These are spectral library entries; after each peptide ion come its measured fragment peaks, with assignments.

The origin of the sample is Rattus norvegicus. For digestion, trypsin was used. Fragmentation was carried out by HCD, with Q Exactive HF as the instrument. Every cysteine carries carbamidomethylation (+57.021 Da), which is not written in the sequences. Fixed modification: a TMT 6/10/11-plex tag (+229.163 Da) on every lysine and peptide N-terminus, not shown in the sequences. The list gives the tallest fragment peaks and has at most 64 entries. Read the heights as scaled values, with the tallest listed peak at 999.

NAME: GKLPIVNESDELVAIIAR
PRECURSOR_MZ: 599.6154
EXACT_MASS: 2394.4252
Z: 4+
	102.055:238 Imm-E
	104.053:57
	120.081:999
	155.082:93
	159.092:144
	166.054:188
	175.119:187 y1
	183.150:57
	217.133:110
	230.170:165 intact tag
	235.181:76
	243.133:75
	245.129:87
	265.122:81
	304.319:65
	352.197:126
	359.241:78 y3
	369.224:414
	371.154:65
	372.698:116
	376.276:300
	459.241:217
	466.191:70
	472.325:115 y4
	473.331:161
	475.344:141
	484.339:158 b5++
	500.265:204
	514.363:91
	517.282:55
	533.875:87 b6++
	543.362:356 y5
	581.213:66
	584.324:114
	590.895:87 b7++
	606.308:451
	642.432:277 y6
	647.332:139
	655.413:81 b8++
	668.397:109
	685.482:105
	694.301:103
	713.481:125
	714.474:66
	725.379:91
	732.420:56
	744.395:379
	753.379:693
	756.447:166 b10++
	792.448:72
	801.409:304
	806.967:56
	807.387:70
	820.455:54
	820.968:335 b11++
	830.448:97
	843.482:69
	866.458:243
	868.554:77
	877.513:65 b12++
	930.450:171
	995.506:148
	1043.529:69
	1052.526:158
Confidence in the match: secure

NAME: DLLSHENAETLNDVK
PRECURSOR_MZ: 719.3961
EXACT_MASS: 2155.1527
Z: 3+
	110.072:653 Imm-H
	120.081:174
	175.119:154
	230.171:385 intact tag
	240.098:150
	242.150:190
	248.181:134
	325.188:140
	353.184:222
	376.276:766 y1
	384.236:165
	389.227:151 b5-H2O++
	398.232:375 b5++
	448.756:111
	458.279:112 b2
	462.754:672 b6++
	475.345:790 y2
	491.305:129
	504.276:151
	505.776:145
	519.775:999 b7++
	550.261:185
	555.294:736 b8++
	571.369:246 b3
	572.361:100 y3-H2O
	590.369:569 y3
	593.350:103
	593.851:121
	605.816:145
	611.304:186 b9-NH3++
	619.314:107
	619.816:697 b9++
	631.319:221
	632.333:267
	640.393:109 b4-H2O
	648.328:110
	652.818:110
	658.399:536 b4
	661.334:706 b10-H2O++
	670.341:271 b10++
	687.385:131 y4-NH3
	691.402:107
	704.416:993 y4
	707.375:169
	713.395:162 parent-H2O+++
	713.723:282 parent-NH3+++
	715.385:129
	760.397:518
	792.413:193
	793.391:129
	795.462:190 b5
	817.498:443 y5
	822.409:209
	841.423:108 b13++
	863.452:285
	873.474:214
	918.548:561 y6
	924.495:124 b6
	960.513:597
	1010.527:107
	1047.602:263 y7
	1088.579:203
	1118.620:113 y8
	1232.671:131 y9
Confidence in the match: secure

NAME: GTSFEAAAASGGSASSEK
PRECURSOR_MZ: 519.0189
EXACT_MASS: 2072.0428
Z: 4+
	102.056:183 Imm-E
	110.072:874
	115.086:51
	120.081:205 Imm-F
	136.075:53
	143.082:73
	149.045:66
	156.077:73
	159.076:44
	175.119:191
	202.081:56 SGG internal
	217.906:52
	217.930:77
	230.171:211 intact tag
	248.179:62
	281.048:50
	297.153:125
	299.062:197
	299.680:89
	342.142:66
	343.251:45
	358.228:66
	365.687:80
	376.197:114
	376.276:472 y1
	376.692:49
	411.713:169
	415.033:50
	429.267:193
	447.236:90
	447.730:51
	468.778:122
	475.273:125 b3
	482.775:160
	486.338:276
	496.253:135
	505.318:258 y2
	506.313:46
	513.614:136
	513.942:63
	542.351:259
	543.342:57
	575.293:44
	576.273:51
	592.351:242 y3
	593.304:999
	622.341:212 b4
	623.334:62
	635.314:46
	643.362:82
	655.437:100
	679.384:300 y4
	712.457:68
	730.364:81
	750.421:109 y5
	751.384:406 b5
	822.421:215 b6
	827.483:645
	879.436:50
	880.432:55
	893.459:70 b7
	902.398:61
	959.429:54
	964.505:71 b8
Confidence in the match: secure